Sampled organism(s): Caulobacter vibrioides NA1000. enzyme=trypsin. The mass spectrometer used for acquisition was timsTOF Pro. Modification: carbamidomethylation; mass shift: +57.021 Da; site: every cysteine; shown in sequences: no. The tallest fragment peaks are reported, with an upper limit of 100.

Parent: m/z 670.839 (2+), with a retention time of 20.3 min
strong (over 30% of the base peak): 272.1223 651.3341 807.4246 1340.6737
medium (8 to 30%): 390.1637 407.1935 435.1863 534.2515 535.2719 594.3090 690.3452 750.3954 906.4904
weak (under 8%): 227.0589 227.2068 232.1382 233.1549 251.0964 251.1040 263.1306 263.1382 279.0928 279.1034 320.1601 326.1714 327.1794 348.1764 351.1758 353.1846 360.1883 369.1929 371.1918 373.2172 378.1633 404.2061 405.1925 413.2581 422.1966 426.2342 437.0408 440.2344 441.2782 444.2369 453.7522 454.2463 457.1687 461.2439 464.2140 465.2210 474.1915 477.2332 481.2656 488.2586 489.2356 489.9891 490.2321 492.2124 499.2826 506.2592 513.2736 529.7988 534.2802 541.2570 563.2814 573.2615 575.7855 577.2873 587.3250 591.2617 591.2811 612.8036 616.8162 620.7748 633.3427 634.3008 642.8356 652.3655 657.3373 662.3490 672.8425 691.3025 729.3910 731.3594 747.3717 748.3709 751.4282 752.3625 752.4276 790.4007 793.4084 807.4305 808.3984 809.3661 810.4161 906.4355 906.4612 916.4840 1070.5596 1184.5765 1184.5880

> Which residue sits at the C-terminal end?
Arginine, written R.

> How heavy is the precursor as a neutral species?
Taking the proton mass 1.00728 off the m/z and then multiplying by 2 gives 1339.663 Da.

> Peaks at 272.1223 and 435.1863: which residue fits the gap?
Gap of 163.0640 observed, consistent with residue mass 163.0633 for tyrosine (Y).

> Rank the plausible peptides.
GVDYVGVGPGAHGR (99%)

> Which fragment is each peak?
232.14: y2
263.14: internal-YV
272.12: b3
320.16: internal-YVG
326.17: y7 2+
369.19: y3
378.16: internal-VDY
407.19: a4
435.19: b4
440.23: y4
453.75: y10 2+
477.23: internal-VDYV
506.26: a5
534.25: b5
535.27: y11 2+
563.28: a6
573.26: b6-H2O
577.29: y6-NH3
591.28: b6
594.31: y6
634.30: y7-NH3
651.33: y7
662.35: a7
690.35: b7
747.37: b8
750.40: y8
790.40: y9-NH3
807.42: y9
906.49: y10
1184.58: y12
1340.67: p

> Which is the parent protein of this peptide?
Heme chaperone HemW (CCNA_00144, A0A0H3C631), residues 264 to 277.